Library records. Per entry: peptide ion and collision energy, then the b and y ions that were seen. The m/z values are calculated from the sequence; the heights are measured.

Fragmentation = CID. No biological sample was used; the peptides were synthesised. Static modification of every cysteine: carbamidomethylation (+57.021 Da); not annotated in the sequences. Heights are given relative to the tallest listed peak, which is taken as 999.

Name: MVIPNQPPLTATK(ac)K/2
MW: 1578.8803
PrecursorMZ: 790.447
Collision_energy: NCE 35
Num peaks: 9
344.200 20 b3
590.351 10 y5
618.851 999 y11^2+
675.393 150 y12^2+
683.354 70 b6
780.407 10 b7
897.540 180 y8
1025.599 20 y9
1236.695 130 y11

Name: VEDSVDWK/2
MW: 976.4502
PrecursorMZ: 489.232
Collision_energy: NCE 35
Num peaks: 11
229.118 330 b2
333.192 300 y2
344.145 70 b3
431.177 40 b4
448.219 80 y3
530.246 30 b5
547.287 40 y4
634.320 110 y5
645.273 200 b6
749.346 999 y6
878.389 130 y7

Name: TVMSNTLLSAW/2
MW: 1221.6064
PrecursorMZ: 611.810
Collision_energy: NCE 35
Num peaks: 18
201.123 62 b2
205.097 749 y1
276.134 208 y2
332.164 62 b3
363.166 520 y3
419.196 42 b4
476.250 603 y4
533.239 333 b5
589.334 999 y5
634.286 146 b6
690.382 146 y6
747.371 354 b7
804.425 83 y7
860.455 853 b8
891.457 125 y8
947.487 229 b9
1018.524 770 b10
1022.498 83 y9

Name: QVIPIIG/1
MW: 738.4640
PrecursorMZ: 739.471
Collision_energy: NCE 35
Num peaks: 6
341.218 90 b3
399.260 999 y4
438.271 30 b4
512.344 120 y5
551.355 230 b5
664.439 619 b6

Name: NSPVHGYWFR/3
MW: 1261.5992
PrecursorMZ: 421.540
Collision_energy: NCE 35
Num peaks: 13
175.119 20 y1
202.082 80 b2
254.637 10 y3^2+
322.187 20 y2
364.679 10 y5^2+
378.177 50 b7^2+
433.209 50 y6^2+
482.743 30 y7^2+
508.267 60 y3
531.269 999 y8^2+
574.785 70 y9^2+
592.284 40 b6
728.352 30 y5

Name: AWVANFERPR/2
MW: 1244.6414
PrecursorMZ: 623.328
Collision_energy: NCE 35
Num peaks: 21
175.119 20 y1
258.124 999 b2
272.172 549 y2
352.696 40 y5^2+
357.192 330 b3
409.717 70 y6^2+
428.229 929 b4
445.236 260 y7^2+
487.746 80 b8^2+
494.770 609 y8^2+
536.272 70 b9^2+
542.272 70 b5
557.315 230 y4
587.809 240 y9^2+
689.341 130 b6
704.384 180 y5
818.427 270 y6
889.464 340 y7
974.484 460 b8
988.532 120 y8
1071.537 100 b9

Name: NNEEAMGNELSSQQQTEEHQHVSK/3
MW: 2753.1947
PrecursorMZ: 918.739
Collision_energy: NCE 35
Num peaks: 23
358.136 30 b3
470.272 40 y4
487.178 30 b4
547.765 20 y9^2+
558.215 40 b5
598.331 10 y5
675.823 20 y11^2+
689.256 40 b6
746.277 10 b7
783.369 100 y13^2+
826.885 150 y14^2+
864.432 30 y7
883.427 180 y15^2+
947.948 80 y16^2+
989.363 20 b9
1004.970 130 y17^2+
1033.480 999 y18^2+
1099.001 589 y19^2+
1102.447 20 b10
1134.519 589 y20^2+
1199.040 470 y21^2+
1261.036 10 b22^2+
1263.562 340 y22^2+

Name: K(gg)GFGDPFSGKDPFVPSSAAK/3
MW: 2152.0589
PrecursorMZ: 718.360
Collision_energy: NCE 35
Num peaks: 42
218.150 10 y2
289.187 20 y3
300.167 70 b2
358.672 10 b6^2+
376.219 30 y4
432.206 10 b7^2+
447.235 130 b3
452.250 150 y9^2+
463.251 10 y5
475.722 20 b8^2+
504.257 70 b4
509.764 20 y10^2+
560.304 629 y6
568.280 40 b10^2+
573.811 50 y11^2+
602.322 100 y12^2+
619.283 859 b5
625.794 440 b11^2+
645.838 120 y13^2+
659.372 120 y7
674.320 80 b12^2+
747.854 50 b13^2+
767.899 999 y15^2+
797.388 390 b14^2+
806.441 80 y8
825.412 40 y16^2+
853.923 250 y17^2+
863.405 120 b7
889.431 30 b16^2+
903.493 689 y9
927.457 340 y18^2+
932.947 30 b17^2+
950.437 100 b8
955.968 80 y19^2+
968.465 60 b18^2+
1003.984 70 b19^2+
1007.458 70 b9
1018.520 260 y10
1135.553 50 b10
1146.615 30 y11
1250.580 60 b11
1290.669 10 y13

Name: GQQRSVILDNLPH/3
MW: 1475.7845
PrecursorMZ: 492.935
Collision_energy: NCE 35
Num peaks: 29
156.077 40 y1
186.087 40 b2
240.632 10 y4^2+
253.130 110 y2
298.145 30 y5^2+
328.677 340 b6^2+
354.687 509 y6^2+
366.214 50 y3
385.219 799 b7^2+
411.229 430 y7^2+
441.761 779 b8^2+
460.764 20 y8^2+
470.247 120 b4
480.257 260 y4
499.275 20 b9^2+
504.280 10 y9^2+
556.296 90 b10^2+
557.279 40 b5
582.330 40 y10^2+
595.283 999 y5
612.838 190 b11^2+
646.359 310 y11^2+
656.347 370 b6
661.365 20 b12^2+
708.367 819 y6
710.389 40 y12^2+
769.432 380 b7
821.452 240 y7
882.516 30 b8